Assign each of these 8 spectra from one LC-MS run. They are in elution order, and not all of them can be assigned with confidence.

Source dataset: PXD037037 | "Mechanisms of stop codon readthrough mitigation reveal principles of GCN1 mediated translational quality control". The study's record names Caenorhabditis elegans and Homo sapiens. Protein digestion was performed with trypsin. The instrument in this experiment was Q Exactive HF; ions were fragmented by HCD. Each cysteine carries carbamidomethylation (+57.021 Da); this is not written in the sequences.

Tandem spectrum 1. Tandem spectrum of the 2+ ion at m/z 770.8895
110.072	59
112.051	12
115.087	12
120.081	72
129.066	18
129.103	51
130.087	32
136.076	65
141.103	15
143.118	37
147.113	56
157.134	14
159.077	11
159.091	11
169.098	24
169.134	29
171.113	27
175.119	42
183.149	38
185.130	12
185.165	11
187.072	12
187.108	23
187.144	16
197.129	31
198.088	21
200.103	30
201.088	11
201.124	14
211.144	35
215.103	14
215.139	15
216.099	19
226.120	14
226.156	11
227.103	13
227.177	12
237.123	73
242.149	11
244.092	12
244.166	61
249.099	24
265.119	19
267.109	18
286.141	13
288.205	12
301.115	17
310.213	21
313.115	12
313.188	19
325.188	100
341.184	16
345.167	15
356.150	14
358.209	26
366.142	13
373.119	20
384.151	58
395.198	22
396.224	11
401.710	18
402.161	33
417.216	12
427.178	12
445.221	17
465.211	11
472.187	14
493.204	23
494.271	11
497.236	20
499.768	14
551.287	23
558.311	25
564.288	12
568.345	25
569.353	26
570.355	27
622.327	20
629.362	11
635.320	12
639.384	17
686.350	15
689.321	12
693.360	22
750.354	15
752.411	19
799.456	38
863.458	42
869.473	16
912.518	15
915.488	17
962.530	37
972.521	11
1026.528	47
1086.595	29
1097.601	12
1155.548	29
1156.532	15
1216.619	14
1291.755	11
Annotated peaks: 147.113 -> y1 +K, 395.198 -> y3 +M[+15.9949]T, 494.271 -> y4 +V, 551.287 -> y5 +G, 622.327 -> y6 +A, 693.360 -> y7 +A, 863.458 -> y9 +GL, 1026.528 -> y10 +Y, 187.072 -> b2 +AN[+0.9840], 301.115 -> b3 +N, 402.161 -> b4 +T, 129.103 -> y1-H2O, 130.087 -> y1-NH3, 629.362 -> y7-CH4SO, 962.530 -> y10-CH4SO, 384.151 -> b4-H2O, 497.236 -> b5-H2O, 159.077 -> a2, 200.103 -> AAG internal, 242.149 -> GLA internal, 313.188 -> GLAA internal, 136.076 -> Imm-Y
Match: AN[+0.9840]NTIYGLAAGVM[+15.9949]TK
How sure: high
Molecular formula: C66H109N17O23S
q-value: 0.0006
Order taken from the database: A1-N2, G7-L8, M13-T14

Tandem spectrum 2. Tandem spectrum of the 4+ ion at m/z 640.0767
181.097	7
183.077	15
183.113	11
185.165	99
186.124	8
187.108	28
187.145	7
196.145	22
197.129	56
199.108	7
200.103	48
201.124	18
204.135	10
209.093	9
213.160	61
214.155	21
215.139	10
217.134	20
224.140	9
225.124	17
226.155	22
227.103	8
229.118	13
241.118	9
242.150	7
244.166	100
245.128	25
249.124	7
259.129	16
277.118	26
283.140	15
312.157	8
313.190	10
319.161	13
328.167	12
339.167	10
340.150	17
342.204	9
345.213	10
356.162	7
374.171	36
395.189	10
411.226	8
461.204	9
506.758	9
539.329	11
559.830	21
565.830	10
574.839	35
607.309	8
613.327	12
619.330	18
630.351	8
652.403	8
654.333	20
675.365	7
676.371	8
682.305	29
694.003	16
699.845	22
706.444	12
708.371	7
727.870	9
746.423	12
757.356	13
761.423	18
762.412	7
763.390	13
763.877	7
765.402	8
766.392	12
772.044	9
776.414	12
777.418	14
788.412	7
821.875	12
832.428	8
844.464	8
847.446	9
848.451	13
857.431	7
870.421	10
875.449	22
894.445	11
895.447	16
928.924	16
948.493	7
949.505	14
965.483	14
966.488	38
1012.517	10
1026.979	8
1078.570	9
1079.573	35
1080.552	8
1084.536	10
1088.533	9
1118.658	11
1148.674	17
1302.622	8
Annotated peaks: 244.166 -> y2 +PK, 345.213 -> y3 +T, 788.412 -> y7, 875.449 -> y8 +S, 1012.517 -> y9 +H, 506.758 -> y9++, 619.330 -> y16+++, 772.044 -> y20+++, 242.150 -> b2 +QL, 1084.536 -> b9, 226.155 -> y2-H2O, 857.431 -> y8-H2O, 224.140 -> b2-H2O, 225.124 -> b2-NH3, 339.167 -> b3-H2O, 340.150 -> b3-NH3, 682.305 -> b6-H2O, 654.333 -> b11-H2O++, 727.870 -> b12-H2O++, 763.390 -> b13-H2O++, 763.877 -> b13-NH3++, 214.155 -> a2
Match: QLDVEDVREIQFAHSSQDLTPK at M+2
How sure: high
Molecular formula: C110H175N31O39
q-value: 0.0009
Order taken from the database: Q1-L2, D3-D6, V7-E9, I10-A13, S16-L19, P21-K22

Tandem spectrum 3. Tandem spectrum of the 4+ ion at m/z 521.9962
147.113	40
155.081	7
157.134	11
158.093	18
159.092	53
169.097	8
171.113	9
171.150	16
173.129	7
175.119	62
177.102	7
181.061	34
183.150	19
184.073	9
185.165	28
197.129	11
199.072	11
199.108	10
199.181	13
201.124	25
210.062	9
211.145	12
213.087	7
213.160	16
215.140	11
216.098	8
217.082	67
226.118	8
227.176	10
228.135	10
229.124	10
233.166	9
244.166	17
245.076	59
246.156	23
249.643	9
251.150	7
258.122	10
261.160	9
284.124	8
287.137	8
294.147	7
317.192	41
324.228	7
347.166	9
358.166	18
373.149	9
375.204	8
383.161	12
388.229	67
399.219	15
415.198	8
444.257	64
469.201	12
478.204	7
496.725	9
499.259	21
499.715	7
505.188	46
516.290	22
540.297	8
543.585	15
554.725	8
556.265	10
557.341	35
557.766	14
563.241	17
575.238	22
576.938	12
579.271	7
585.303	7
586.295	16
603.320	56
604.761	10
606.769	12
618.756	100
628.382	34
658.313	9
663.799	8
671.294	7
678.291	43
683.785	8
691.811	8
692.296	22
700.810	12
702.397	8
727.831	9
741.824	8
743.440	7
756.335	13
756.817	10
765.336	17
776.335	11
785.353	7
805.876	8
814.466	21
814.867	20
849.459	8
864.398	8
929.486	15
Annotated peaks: 175.119 -> y1 +R, 246.156 -> y2 +A, 317.192 -> y3 +A, 388.229 -> y4 +A, 516.290 -> y5 +Q, 603.320 -> y6 +S, 702.397 -> y7 +V, 849.459 -> y8 +F, 700.810 -> y13++, 765.336 -> y14++ +E, 814.867 -> y15++ +V, 864.398 -> y16++ +V, 245.076 -> b2 +DE, 358.166 -> b3 +I, 158.093 -> y1-NH3, 499.259 -> y5-NH3, 585.303 -> y6-H2O, 586.295 -> y6-NH3, 606.769 -> y11-NH3++, 663.799 -> y12-NH3++, 691.811 -> y13-H2O++, 692.296 -> y13-NH3++, 756.335 -> y14-H2O++, 756.817 -> y14-NH3++, 805.876 -> y15-H2O++, 217.082 -> a2, 287.137 -> SQA internal, 375.204 -> VQF internal
Match: DEIVVEGNDVQFVSQAAAR and a calcium ion in place of two protons (+37.947 Da), position not fixed by the fragments
How sure: high

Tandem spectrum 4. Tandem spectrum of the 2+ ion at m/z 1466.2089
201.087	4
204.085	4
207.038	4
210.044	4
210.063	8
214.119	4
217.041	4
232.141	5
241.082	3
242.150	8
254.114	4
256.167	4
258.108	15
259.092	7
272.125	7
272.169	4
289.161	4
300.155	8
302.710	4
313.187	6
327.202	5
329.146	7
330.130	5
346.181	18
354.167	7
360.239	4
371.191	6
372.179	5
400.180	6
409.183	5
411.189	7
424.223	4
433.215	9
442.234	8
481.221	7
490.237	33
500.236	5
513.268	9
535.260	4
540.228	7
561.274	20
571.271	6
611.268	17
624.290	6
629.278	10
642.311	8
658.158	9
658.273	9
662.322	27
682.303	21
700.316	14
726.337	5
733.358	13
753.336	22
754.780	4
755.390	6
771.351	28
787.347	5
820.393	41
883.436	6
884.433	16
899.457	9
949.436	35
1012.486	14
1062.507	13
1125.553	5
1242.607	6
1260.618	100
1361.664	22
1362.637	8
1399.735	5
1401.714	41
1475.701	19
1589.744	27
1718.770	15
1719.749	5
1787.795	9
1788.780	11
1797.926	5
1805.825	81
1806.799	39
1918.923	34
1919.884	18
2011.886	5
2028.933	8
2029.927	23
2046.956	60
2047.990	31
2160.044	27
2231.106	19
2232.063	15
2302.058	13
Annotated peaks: 232.141 -> y2 +GR, 289.161 -> y3 +G, 346.181 -> y4 +G, 433.215 -> y5 +S, 490.237 -> y6 +G, 561.274 -> y7 +A, 662.322 -> y8 +T, 733.358 -> y9 +A, 820.393 -> y10 +S, 949.436 -> y11 +E, 1062.507 -> y12 +I, 1260.618 -> y14 +PT, 1361.664 -> y15 +T, 1475.701 -> y16 +N, 1589.744 -> y17 +N, 1718.770 -> y18 +E, 1805.825 -> y19 +S, 1918.923 -> y20 +I, 2046.956 -> y21 +Q, 2160.044 -> y22 +I, 2231.106 -> y23 +A, 259.092 -> b2 +EE, 372.179 -> b3 +L, 629.278 -> b6 +GEA, 700.316 -> b7 +A, 771.351 -> b8 +A, 884.433 -> b9 +I, 1012.486 -> b10 +Q, 1242.607 -> y14-H2O, 1787.795 -> y19-H2O, 1788.780 -> y19-NH3, 2028.933 -> y21-H2O, 2029.927 -> y21-NH3, 241.082 -> b2-H2O, 354.167 -> b3-H2O, 411.189 -> b4-H2O, 540.228 -> b5-H2O, 611.268 -> b6-H2O, 682.303 -> b7-H2O, 753.336 -> b8-H2O, 201.087 -> EA internal, 214.119 -> AAA internal, 242.150 -> IQ internal, 254.114 -> EAA-H2O internal, 256.167 -> AAI internal, 258.108 -> GEA internal, 272.125 -> EAA internal, 300.155 -> ELG internal, 313.187 -> AIQ internal, 327.202 -> AAAI internal, 329.146 -> GEAA internal, 371.191 -> LGEA internal
Match: EELGEAAAIQISENNTPTIESATAGSGGGR at M+1
How sure: very high
Molecular formula: C119H196N36O50
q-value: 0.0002
Order taken from the database: G4-A6, P17-T18, G29-R30

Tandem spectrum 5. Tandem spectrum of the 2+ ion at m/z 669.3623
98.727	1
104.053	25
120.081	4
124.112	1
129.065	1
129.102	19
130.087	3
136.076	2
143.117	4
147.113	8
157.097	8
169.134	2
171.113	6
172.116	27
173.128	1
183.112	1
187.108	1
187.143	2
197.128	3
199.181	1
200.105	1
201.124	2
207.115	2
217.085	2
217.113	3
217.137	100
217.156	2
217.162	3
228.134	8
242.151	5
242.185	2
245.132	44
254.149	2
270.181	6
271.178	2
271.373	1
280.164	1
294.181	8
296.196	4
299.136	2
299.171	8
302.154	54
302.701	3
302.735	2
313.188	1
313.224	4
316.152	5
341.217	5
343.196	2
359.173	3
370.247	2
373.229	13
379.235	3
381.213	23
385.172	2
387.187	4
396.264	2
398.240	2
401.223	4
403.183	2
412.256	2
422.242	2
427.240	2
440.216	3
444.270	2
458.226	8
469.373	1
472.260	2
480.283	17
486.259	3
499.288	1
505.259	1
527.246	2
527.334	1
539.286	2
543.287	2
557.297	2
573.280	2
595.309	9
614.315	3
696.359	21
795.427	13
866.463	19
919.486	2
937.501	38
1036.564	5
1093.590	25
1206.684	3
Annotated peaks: 147.113 -> y1 +K, 294.181 -> y2 +F, 381.213 -> y3 +S, 480.283 -> y4 +V, 595.309 -> y5 +D, 696.359 -> y6 +T, 795.427 -> y7 +V, 866.463 -> y8 +A, 937.501 -> y9 +A, 1036.564 -> y10 +V, 1093.590 -> y11 +G, 1206.684 -> y12 +L, 245.132 -> b2 +ML, 302.154 -> b3 +G, 401.223 -> b4 +V, 472.260 -> b5 +A, 129.102 -> y1-H2O, 130.087 -> y1-NH3, 919.486 -> y9-H2O, 217.137 -> a2, 373.229 -> a4, 143.117 -> LG-CO internal, 157.097 -> GV internal, 171.113 -> LG internal, 173.128 -> VT-CO internal, 183.112 -> VT-H2O internal, 187.108 -> VS internal, 201.124 -> VT internal, 228.134 -> GVA internal, 242.151 -> VAA internal, 270.181 -> LGV internal, 299.171 -> GVAA internal, 316.152 -> VTD internal, 341.217 -> LGVA internal, 343.196 -> AAVT internal, 387.187 -> AVTD internal, 403.183 -> TDVS internal, 104.053 -> Imm-M, 120.081 -> Imm-F
Match: MLGVAAVTDVSFK
How sure: very high
Molecular formula: C60H100N14O18S
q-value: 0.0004
Specificity: one end was not made by the enzyme
Order taken from the database: none

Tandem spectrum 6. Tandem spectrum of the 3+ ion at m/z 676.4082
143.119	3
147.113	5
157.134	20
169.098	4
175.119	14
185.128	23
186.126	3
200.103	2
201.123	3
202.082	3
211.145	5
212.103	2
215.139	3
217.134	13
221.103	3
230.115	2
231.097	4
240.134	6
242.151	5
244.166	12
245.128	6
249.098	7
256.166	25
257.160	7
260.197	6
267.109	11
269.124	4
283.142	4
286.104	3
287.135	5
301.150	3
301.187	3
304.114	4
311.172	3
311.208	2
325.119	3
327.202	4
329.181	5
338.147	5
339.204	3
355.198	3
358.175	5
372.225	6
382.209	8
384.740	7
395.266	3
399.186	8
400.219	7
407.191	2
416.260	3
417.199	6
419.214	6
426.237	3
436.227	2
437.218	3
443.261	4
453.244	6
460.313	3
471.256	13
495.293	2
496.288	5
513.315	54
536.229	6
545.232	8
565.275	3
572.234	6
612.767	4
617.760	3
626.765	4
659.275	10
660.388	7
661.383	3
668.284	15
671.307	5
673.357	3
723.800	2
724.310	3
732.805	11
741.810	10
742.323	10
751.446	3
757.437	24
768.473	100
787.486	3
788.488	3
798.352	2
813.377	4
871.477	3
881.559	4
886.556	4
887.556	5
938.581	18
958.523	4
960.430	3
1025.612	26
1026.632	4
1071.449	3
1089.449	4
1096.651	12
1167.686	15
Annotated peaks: 147.113 -> y1 +K, 260.197 -> y2 +L, 329.181 -> b3 +NTI, 400.219 -> b4 +A, 768.473 -> b7 +RIV, 384.740 -> b7++, 881.559 -> b8 +L, 311.172 -> b3-H2O, 382.209 -> b4-H2O, 751.446 -> b7-NH3, 301.187 -> a3, 372.225 -> a4
Match: NTIARIVLVRN[+0.9840]ASSGLTLK
How sure: very low
Other possibilities: NTIARIVLVRNASSGLTLK at M+1 (very low)

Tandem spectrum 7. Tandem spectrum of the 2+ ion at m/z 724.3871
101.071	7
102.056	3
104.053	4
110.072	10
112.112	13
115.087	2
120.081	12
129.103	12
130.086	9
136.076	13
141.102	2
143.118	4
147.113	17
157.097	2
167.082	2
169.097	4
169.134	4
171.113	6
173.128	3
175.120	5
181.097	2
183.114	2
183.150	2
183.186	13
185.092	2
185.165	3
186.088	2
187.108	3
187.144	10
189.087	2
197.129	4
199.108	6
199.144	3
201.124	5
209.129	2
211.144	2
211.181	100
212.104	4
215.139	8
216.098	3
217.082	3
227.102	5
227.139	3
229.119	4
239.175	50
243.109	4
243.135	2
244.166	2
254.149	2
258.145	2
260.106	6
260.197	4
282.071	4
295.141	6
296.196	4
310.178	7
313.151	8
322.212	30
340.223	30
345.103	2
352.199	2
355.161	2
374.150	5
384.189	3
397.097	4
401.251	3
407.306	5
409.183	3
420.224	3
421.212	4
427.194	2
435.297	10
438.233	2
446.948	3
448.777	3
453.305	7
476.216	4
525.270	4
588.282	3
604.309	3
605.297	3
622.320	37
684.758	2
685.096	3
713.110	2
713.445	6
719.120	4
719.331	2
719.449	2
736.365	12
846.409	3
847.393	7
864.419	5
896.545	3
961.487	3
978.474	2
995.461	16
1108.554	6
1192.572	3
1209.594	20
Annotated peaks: 147.113 -> y1 +K, 310.178 -> y2 +Y, 438.233 -> y3 +Q, 525.270 -> y4 +S, 622.320 -> y5 +P, 736.365 -> y6 +N, 864.419 -> y7 +Q, 995.461 -> y8 +M, 1108.554 -> y9 +I, 1209.594 -> y10 +T, 605.297 -> y10++, 239.175 -> b2 +[+26.0157]-IV, 340.223 -> b3 +T, 453.305 -> b4 +I, 129.103 -> y1-H2O, 130.086 -> y1-NH3, 420.224 -> y3-H2O, 421.212 -> y3-NH3, 604.309 -> y5-H2O, 719.331 -> y6-NH3, 846.409 -> y7-H2O, 847.393 -> y7-NH3, 1192.572 -> y10-NH3, 322.212 -> b3-H2O, 435.297 -> b4-H2O, 112.112 -> a1, 211.181 -> a2, 157.097 -> PS-CO internal, 167.082 -> PS-H2O internal, 173.128 -> VT-CO internal, 183.114 -> VT-H2O internal, 185.092 -> PS internal, 187.144 -> TI-CO internal, 197.129 -> TI-H2O internal, 201.124 -> VT internal, 212.104 -> NP internal, 215.139 -> TI internal, 216.098 -> SQ internal, 243.109 -> QN internal, 260.106 -> MQ internal, 295.141 -> PSQ-H2O internal, 313.151 -> PSQ internal, 374.150 -> MQN internal, 427.194 -> QNPS internal, 476.216 -> PSQY internal, 101.071 -> Imm-Q, 104.053 -> Imm-M, 136.076 -> Imm-Y
Match: [+26.0157]-IVTIMQNPSQYK
How sure: moderate

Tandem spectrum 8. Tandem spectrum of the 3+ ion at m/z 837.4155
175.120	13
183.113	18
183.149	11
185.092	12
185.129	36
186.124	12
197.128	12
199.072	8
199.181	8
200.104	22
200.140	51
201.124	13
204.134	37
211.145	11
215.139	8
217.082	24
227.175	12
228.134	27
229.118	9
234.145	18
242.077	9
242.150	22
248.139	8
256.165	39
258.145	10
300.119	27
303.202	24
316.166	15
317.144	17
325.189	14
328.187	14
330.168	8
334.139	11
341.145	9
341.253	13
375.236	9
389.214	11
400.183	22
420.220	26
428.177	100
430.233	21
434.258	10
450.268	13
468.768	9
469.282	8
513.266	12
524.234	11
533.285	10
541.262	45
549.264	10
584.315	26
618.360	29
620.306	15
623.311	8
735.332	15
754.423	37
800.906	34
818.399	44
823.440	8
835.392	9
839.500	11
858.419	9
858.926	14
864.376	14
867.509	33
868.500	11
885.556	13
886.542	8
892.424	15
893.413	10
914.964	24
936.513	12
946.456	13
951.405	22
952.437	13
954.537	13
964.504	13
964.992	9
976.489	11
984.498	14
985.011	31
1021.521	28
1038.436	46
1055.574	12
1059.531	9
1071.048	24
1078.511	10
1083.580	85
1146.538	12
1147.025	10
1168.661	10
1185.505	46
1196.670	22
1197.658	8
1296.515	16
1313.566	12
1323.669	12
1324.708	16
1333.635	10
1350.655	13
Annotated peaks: 234.145 -> y2 +SK, 420.220 -> y3 +W, 549.264 -> y4 +E, 620.306 -> y5 +A, 735.332 -> y6 +D, 864.376 -> y7 +E, 951.405 -> y8 +S, 1038.436 -> y9 +S, 1185.505 -> y10 +F, 1313.566 -> y11 +Q, 200.104 -> b2 +AQ, 469.282 -> b4 +IR, 584.315 -> b5 +N[+0.9840], 754.423 -> b7 +GL, 867.509 -> b8 +I, 434.258 -> b8++, 954.537 -> b9 +S, 1083.580 -> b10 +E, 1196.670 -> b11 +I, 1324.708 -> b12 +Q, 823.440 -> b15++ +FSS, 936.513 -> b9-H2O, 468.768 -> b9-H2O++, 533.285 -> b10-H2O++, 330.168 -> ISE internal
Match: AQIRN[+0.9840]GLISEIQFSSEDAEWSK at M+1
How sure: high
Molecular formula: C109H169N29O39
Order taken from the database: A1-Q2, I3-R4, G6-L7, S21-K22